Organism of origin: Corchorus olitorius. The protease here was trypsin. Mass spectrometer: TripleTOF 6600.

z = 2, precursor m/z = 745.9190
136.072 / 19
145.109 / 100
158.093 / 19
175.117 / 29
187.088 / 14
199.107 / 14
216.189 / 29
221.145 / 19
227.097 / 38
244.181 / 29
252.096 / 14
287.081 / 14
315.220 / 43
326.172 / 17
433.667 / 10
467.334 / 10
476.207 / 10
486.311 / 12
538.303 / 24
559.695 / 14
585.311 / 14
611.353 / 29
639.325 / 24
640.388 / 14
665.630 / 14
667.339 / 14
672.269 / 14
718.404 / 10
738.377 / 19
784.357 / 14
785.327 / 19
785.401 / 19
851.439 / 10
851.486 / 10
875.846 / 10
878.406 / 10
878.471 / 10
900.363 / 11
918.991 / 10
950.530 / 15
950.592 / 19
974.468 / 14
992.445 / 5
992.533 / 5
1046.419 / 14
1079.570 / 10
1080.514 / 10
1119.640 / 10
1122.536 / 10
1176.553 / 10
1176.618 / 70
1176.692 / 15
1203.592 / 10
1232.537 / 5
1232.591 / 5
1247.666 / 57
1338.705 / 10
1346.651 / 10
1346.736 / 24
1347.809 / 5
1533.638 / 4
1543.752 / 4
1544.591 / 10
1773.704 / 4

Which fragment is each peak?
175.117 = y1 +R | 538.303 = y4 +YTV | 667.339 = y5 +E | 738.377 = y6 +A | 851.439 = y7 +I | 950.530 = y8 +V | 1079.570 = y9 +E | 1176.618 = y10 +P | 1247.666 = y11 +A | 244.181 = b1 +[+144.1021]-V | 315.220 = b2 +A | 640.388 = b5 +PEV | 158.093 = y1-NH3 | 216.189 = a1 | 326.172 = int. PEV | 639.325 = int. PEVIAE | 145.109 = whole tag

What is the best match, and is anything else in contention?
* [+144.1021]-VAPEVIAEYTVR 99%